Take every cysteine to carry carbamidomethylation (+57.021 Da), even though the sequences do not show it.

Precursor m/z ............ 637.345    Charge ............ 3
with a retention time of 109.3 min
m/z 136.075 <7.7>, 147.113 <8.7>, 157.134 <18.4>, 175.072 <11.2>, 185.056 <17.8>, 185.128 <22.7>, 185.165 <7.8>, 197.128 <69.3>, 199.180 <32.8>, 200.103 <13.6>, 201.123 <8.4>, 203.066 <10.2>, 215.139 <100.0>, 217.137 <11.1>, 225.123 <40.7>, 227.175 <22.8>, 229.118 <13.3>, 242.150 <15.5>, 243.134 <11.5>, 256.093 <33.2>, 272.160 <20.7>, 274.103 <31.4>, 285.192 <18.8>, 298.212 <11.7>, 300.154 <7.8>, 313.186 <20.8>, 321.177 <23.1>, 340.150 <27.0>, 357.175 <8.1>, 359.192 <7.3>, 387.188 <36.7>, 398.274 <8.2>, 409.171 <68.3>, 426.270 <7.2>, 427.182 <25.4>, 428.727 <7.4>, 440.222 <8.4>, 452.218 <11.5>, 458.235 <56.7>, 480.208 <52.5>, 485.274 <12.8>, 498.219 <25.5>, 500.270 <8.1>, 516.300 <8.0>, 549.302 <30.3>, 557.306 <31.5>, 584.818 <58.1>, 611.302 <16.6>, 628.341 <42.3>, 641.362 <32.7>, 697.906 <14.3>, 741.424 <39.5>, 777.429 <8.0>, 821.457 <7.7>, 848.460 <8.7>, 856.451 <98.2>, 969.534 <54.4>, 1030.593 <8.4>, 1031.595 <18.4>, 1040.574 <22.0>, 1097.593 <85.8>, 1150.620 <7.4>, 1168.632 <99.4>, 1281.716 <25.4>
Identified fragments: y1 147.113; internal-AL-CO 157.134; internal-SS 175.072; internal-DS-H2O 185.056; internal-AL 185.128; internal-LI-CO 199.180; internal-AGA 200.103; internal-LD-CO 201.123; internal-DS 203.066; a2 215.139; b2-H2O 225.123; internal-LI 227.175; internal-LD 229.118; internal-IAG 242.150; b2 243.134; internal-DSA-H2O 256.093; internal-SAL 272.160; internal-DSA 274.103; internal-ALI 298.212; internal-AID 300.154; internal-IAGA 313.186; y3 321.177; b3-H2O 340.150; internal-GAID 357.175; internal-LDSA 387.188; b4-H2O 427.182; y8(2+) 428.727; y4-H2O 440.222; y4 458.235; y9(2+) 485.274; b5-H2O 498.219; y11(2+) 549.302; y5 557.306; y12(2+) 584.818; b6-H2O 611.302; y6 628.341; y13(2+) 641.362; y14(2+) 697.906; y7 741.424; y8 856.451; y9 969.534; y10 1040.574; y11 1097.593; y12-H2O 1150.620; y12 1168.632; y13 1281.716
Best hit: ELDSALIAGAIDLAVHSSK, confident
Intensity explained: 80% | From protein: Porphobilinogen deaminase (hemC, A0A3G8M3X7) | Residues: 68-86 | Observed mass: 1909.013 Da

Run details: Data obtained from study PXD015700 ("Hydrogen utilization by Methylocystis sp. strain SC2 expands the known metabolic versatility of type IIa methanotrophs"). This one is from Methylocystis hydrogenophila. The sample: strain: SC2; material: cells. The proteins had been digested by trypsin. Spectra from Q Exactive.